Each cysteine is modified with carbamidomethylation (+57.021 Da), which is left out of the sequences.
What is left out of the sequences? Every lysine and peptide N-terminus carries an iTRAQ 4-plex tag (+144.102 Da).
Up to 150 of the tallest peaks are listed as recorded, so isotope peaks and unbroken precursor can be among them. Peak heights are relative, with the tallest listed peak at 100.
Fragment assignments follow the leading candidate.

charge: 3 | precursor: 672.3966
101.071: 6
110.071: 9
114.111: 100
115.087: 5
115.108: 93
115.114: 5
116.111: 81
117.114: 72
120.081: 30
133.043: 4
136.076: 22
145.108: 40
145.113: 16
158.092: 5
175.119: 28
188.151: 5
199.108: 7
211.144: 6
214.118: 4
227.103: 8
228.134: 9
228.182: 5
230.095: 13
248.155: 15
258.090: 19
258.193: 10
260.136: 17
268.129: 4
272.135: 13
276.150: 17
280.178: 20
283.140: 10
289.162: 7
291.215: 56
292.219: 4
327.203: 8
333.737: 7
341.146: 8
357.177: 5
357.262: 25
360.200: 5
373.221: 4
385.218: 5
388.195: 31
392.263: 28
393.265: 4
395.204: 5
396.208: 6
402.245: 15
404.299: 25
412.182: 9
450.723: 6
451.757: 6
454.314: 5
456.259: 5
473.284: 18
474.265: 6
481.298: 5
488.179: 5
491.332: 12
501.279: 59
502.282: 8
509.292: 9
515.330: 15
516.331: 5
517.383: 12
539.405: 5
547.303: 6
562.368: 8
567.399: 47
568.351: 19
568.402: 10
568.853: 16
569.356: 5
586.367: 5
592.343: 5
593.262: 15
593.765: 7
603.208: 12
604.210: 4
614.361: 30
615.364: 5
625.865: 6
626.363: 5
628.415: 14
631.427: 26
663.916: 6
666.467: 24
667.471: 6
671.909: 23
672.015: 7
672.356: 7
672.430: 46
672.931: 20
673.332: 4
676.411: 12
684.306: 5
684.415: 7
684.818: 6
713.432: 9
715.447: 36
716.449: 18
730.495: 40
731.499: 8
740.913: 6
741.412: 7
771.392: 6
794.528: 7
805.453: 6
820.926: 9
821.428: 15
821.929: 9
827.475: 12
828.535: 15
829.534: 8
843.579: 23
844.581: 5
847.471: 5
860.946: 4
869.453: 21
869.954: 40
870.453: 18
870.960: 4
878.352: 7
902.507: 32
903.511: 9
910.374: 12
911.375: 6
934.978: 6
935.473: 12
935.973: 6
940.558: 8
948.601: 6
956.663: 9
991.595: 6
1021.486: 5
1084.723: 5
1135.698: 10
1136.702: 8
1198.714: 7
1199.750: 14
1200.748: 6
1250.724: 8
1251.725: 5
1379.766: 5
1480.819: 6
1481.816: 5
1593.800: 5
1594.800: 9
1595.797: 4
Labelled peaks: 291.215 is y1, 392.263 is y2, 491.332 is y3, 562.368 is y4, 676.411 is y5, 805.453 is y6, 902.507 is y7, 451.757 is y7^2, 258.193 is b1, 357.262 is b2, 454.314 is b3, 567.399 is b4, 666.467 is b5, 794.528 is b6, 948.601 is b8-18, 539.405 is a4, 341.146 is internal PEN, 412.182 is internal PENA, 101.071 is imm Q, 120.081 is imm F, 145.108 is whole tag, 114.111 is tag reporter, 115.108 is tag reporter, 115.114 is tag reporter, 116.111 is tag reporter, 117.114 is tag reporter, 292.219 is y1 M+1, 393.265 is y2 M+1, 568.402 is b4 M+1, 667.471 is b5 M+1, 903.511 is y7 M+1
Top candidate: LVPLVQATFPENAVTK (0.99)
Elemental formula: C88[13C]6H155N21[15N]2O25 | Calculated monoisotopic mass: 2014.1706 Da | Error: -1.3 ppm | Explained intensity: 36% | Cleavages seen: 13 of 15 | Species: Mus musculus | Observed mass: 2014.168 Da | Stretches of unproven order: A7-F9

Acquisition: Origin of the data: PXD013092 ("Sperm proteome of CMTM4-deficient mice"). Taxon: Mus musculus. Sample conditions: material: sperm; itraq mix: Cmtm4 knockout and wild type. The protease here was trypsin. Which instrument? Q Exactive.